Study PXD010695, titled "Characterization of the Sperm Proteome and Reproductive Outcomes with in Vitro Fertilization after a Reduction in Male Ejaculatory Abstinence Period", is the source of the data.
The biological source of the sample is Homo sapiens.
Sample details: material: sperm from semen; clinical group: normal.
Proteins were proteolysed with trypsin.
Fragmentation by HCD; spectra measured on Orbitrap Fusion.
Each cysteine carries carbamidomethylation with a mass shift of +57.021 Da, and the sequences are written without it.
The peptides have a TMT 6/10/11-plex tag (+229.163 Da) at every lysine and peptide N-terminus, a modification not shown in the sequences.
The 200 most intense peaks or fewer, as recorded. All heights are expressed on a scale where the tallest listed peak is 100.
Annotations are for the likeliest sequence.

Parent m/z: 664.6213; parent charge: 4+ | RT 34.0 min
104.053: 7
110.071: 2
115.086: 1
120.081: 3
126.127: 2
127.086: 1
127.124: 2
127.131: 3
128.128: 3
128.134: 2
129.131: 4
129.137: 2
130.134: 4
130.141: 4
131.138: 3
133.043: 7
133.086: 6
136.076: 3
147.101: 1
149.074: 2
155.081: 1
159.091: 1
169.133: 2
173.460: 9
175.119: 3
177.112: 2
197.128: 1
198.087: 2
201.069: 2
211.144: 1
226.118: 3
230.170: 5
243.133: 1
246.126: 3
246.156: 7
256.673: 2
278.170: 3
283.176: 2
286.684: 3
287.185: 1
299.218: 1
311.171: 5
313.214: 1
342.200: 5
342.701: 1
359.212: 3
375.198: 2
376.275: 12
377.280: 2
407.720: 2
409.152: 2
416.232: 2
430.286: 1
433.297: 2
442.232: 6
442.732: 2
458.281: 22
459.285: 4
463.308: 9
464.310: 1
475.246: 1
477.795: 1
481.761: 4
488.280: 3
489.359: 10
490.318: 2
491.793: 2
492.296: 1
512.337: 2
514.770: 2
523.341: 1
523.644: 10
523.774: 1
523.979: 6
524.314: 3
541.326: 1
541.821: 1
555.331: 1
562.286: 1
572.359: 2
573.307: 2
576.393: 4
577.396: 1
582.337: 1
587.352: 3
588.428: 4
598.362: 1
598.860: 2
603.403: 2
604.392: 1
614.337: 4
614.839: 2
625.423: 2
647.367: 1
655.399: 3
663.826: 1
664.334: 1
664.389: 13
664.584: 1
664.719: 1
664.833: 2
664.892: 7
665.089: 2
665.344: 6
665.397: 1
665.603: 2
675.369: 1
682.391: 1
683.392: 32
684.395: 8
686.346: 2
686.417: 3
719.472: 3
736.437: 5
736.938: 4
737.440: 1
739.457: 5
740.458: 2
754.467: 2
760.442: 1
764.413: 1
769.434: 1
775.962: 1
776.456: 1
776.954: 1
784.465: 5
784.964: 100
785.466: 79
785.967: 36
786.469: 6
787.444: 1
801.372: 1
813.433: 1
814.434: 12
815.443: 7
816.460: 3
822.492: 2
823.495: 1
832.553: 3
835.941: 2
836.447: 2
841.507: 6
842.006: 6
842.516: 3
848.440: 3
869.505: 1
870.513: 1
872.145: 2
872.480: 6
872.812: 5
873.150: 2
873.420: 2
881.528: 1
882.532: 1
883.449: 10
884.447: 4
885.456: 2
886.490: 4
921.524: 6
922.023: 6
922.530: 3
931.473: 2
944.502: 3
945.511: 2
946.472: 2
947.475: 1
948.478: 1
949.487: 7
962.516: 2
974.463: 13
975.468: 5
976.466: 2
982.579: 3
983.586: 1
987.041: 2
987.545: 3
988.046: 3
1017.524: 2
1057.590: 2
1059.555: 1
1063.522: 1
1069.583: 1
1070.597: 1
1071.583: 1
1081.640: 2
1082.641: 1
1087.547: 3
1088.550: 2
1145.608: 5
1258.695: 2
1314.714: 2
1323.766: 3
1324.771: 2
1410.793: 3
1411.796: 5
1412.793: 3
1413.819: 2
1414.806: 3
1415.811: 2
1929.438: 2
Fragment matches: 104.05 immonium M; 126.13 reporter ion; 127.09 int PG-28; 127.12 reporter ion; 127.13 reporter ion; 128.13 reporter ion; 128.13 reporter ion; 129.13 reporter ion; 129.14 reporter ion; 130.13 reporter ion; 130.14 reporter ion; 131.14 reporter ion; 133.04 immonium C(cam); 155.08 int PG; 169.13 int VP-28; 175.12 y1; 197.13 int VP; 211.14 int IP; 226.12 int PQ; 230.17 intact tag; 243.13 int IE; 246.16 y2; 342.20 int VLE; 359.21 b1; 375.20 y3; 430.29 a2; 458.28 b2; 459.29 b2 iso1; 488.28 y4; 512.34 int PGK; 523.64 y12^3; 523.98 y12^3 iso1; 524.31 y12^3 iso2; 555.33 b3; 587.35 y5; 625.42 int IPGK; 655.40 a4; 683.39 b4; 684.40 b4 iso1; 686.42 y6; 736.44 y11^2; 736.94 y11^2 iso1; 737.44 y11^2 iso2; 754.47 int PGKIE; 775.96 y12-18^2; 784.96 y12^2; 785.47 y12^2 iso1; 785.97 y12^2 iso2; 786.47 y12^2 iso3; 814.43 b5; 815.44 b5 iso1; 841.51 y13^2; 842.01 y13^2 iso1; 921.52 y14^2; 922.02 y14^2 iso1; 922.53 y14^2 iso2; 944.50 y8; 945.51 y8 iso1; 946.47 a6; 947.48 a6 iso1; 948.48 a6 iso2; 974.46 b6; 975.47 b6 iso1; 976.47 b6 iso2; 987.04 y15^2; 987.55 y15^2 iso1; 988.05 y15^2 iso2; 1057.59 y9; 1059.56 a7; 1087.55 b7; 1088.55 b7 iso1
Candidates, best first:
#1 EVPQMCIPGKIEEVVLEAR (prob. 99%)
Chemical formula: C111[13C]8H201N27[15N]2O34S2
Calculated mass: 2654.4541 Da
Error: +0.7 ppm
Share of listed intensity explained: 60%
Bonds covered: 16 of 18
Protein match: Glycogen debranching enzyme (AGL, P35573)
Residues: 762-780